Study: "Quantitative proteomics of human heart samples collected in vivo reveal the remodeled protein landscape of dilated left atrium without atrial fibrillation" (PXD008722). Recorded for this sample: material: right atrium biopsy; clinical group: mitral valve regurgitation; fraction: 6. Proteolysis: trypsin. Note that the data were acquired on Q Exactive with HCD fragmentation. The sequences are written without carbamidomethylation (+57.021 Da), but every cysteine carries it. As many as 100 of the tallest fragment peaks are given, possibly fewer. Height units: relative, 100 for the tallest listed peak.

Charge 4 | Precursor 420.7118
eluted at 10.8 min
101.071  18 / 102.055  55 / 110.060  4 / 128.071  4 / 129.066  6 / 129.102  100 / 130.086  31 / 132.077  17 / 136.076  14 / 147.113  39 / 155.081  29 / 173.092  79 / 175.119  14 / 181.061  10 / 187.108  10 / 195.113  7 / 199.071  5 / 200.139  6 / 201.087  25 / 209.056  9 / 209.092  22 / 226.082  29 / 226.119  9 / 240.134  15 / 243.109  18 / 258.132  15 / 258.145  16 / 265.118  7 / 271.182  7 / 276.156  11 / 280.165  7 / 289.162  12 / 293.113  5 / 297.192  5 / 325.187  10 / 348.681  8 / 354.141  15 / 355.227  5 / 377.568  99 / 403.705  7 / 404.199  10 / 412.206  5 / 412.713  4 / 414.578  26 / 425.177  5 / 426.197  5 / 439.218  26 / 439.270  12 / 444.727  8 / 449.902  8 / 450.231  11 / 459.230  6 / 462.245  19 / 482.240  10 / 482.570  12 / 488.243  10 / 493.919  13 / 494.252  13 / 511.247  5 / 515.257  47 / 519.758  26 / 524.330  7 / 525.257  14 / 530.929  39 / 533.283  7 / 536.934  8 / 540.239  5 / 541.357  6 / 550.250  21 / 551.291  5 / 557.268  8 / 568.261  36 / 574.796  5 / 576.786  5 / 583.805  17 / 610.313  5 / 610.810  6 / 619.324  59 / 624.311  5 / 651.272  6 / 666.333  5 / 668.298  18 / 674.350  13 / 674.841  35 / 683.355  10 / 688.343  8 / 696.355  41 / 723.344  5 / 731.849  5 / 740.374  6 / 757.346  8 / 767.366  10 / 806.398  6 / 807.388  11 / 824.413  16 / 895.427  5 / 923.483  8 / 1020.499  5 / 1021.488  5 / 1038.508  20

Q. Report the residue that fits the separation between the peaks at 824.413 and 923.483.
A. Difference 99.070, in line with valine (V) (residue mass 99.068).

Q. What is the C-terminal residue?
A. Lysine, i.e. K.

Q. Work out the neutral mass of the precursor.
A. Take the m/z, subtract 1.00728, multiply what remains by 4, and you get 1678.818 Da.

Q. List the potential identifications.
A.
1. AENQAKDVQKEYEK, probability 0.99

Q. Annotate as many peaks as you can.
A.
y1-H2O 129.102
a2 173.092
y10²⁺ 619.324
E immonium 102.055
y5 696.355
y1 147.113
y4 568.261
y11-NH3²⁺ 674.841
y1-NH3 130.086
y8²⁺ 519.758
y3 439.218
b2 201.087
y4-H2O 550.250
y8 1038.508
y7²⁺ 462.245
Q immonium 101.071
internal NQ 243.109
y9²⁺ 583.805
y2-H2O 258.145
y6 824.413
Y immonium 136.076
y12³⁺+i 494.252
y12³⁺ 493.919
y11-H2O²⁺ 674.350
y2 276.156
y6-NH3 807.388
y11²⁺ 683.355
y6-NH3²⁺ 404.199
b13²⁺ 767.366
y7 923.483
y5²⁺ 348.681
y13³⁺ 536.934
b7 757.346
internal EY-CO 265.118
y6-H2O²⁺ 403.705
y6-H2O 806.398
y12²⁺ 740.374
internal AK 200.139
y10-NH3²⁺ 610.810
internal EY 293.113
y10-H2O²⁺ 610.313
b4-H2O 425.177
y8-NH3 1021.488
y8-H2O 1020.499
y8-NH3²⁺ 511.247
b6-H2O 624.311
y9-H2O²⁺ 574.796
y6²⁺ 412.713

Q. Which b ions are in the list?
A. b2, b7 and b13.

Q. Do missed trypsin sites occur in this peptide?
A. 2, located after K6 and K10.